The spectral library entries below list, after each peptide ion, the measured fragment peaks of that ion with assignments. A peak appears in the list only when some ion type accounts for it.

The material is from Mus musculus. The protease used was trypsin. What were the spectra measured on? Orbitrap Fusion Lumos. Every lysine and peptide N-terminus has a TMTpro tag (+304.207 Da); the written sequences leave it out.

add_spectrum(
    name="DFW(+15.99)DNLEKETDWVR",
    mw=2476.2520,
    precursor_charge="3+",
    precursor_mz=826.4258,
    peak_list=[
    (120.08,85,"imm F"),
    (175.12,491,"y(1)"),
    (305.21,229,"tag ion"),
    (420.24,481,"b(1)"),
    (460.27,999,"y(3)"),
    (567.31,139,"b(2)"),
    (575.29,84,"y(4)"),
    (676.34,241,"y(5)"),
    (769.39,94,"b(3)"),
    (805.38,80,"y(6)"),
    (884.41,310,"b(4)"),
    (998.46,137,"b(5)"),
    (1240.58,122,"b(7)"),
    (1366.73,103,"y(8)"),
    (1593.86,221,"y(10)"),
    (2018.00,213,"b(11)"),
    (2058.02,117,"y(13)")
]
)
Reliability: 0.90

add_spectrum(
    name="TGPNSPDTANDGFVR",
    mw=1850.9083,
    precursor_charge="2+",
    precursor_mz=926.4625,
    peak_list=[
    (158.09,18,"y(1)-NH3"),
    (175.12,164,"y(1)"),
    (213.09,17,"int(PD)"),
    (257.16,54,"y(2)-NH3"),
    (274.19,26,"y(2)"),
    (299.13,23,"int(PNS)"),
    (305.21,75,"tag ion"),
    (378.27,38,"a(1)"),
    (406.26,211,"b(1)"),
    (461.25,36,"y(4)-NH3"),
    (463.28,112,"b(2)"),
    (478.28,999,"y(4)"),
    (575.29,18,"y(5)-H2O"),
    (593.30,39,"y(5)"),
    (614.24,21,"int(PDTAND)"),
    (674.38,86,"b(4)"),
    (690.32,22,"y(6)-NH3"),
    (707.35,29,"y(6)"),
    (733.42,62,"a(5)"),
    (743.40,20,"b(5)-H2O"),
    (761.41,97,"b(5)"),
    (778.38,55,"y(7)"),
    (862.40,20,"y(8)-NH3"),
    (879.43,481,"y(8)"),
    (973.49,91,"b(7)"),
    (994.46,17,"y(9)"),
    (1091.51,151,"y(10)"),
    (1160.53,17,"y(11)-H2O"),
    (1178.55,54,"y(11)"),
    (1275.56,29,"y(12)-NH3"),
    (1292.59,26,"y(12)"),
    (1374.65,46,"b(11)"),
    (1389.64,81,"y(13)"),
    (1431.67,17,"b(12)"),
    (1446.66,147,"y(14)"),
    (1578.74,18,"b(13)")
]
)
Reliability: 0.99

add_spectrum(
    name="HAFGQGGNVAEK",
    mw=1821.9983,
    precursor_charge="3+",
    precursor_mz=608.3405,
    peak_list=[
    (110.07,381,"imm H"),
    (120.08,169,"imm F"),
    (221.64,190,"b(1)(2+)"),
    (257.16,163,"b(2)(2+)"),
    (305.21,705,"tag ion"),
    (414.28,167,"a(1)"),
    (442.27,521,"b(1)"),
    (451.32,846,"y(1)"),
    (513.31,534,"b(2)"),
    (651.40,999,"y(3)"),
    (660.38,328,"b(3)"),
    (717.40,370,"b(4)"),
    (817.47,182,"a(5)"),
    (845.46,351,"b(5)"),
    (902.48,305,"b(6)"),
    (959.50,223,"b(7)"),
    (1045.55,184,"a(8)"),
    (1073.54,388,"b(8)")
]
)
Reliability: 0.99

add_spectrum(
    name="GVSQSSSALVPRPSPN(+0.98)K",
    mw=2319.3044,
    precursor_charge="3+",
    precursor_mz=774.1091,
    peak_list=[
    (305.21,394,"tag ion"),
    (362.24,348,"b(1)"),
    (451.32,999,"y(1)"),
    (461.30,420,"b(2)"),
    (548.33,199,"b(3)"),
    (566.34,92,"y(2)"),
    (663.39,188,"y(3)"),
    (676.40,197,"b(4)"),
    (847.48,272,"y(5)"),
    (886.99,126,"y(14)(2+)"),
    (935.50,282,"b(16)(2+)"),
    (1008.53,220,"b(8)"),
    (1100.64,372,"y(7)"),
    (1121.61,218,"b(9)"),
    (1220.68,129,"b(10)"),
    (1557.90,133,"y(12)")
]
)
Reliability: 0.99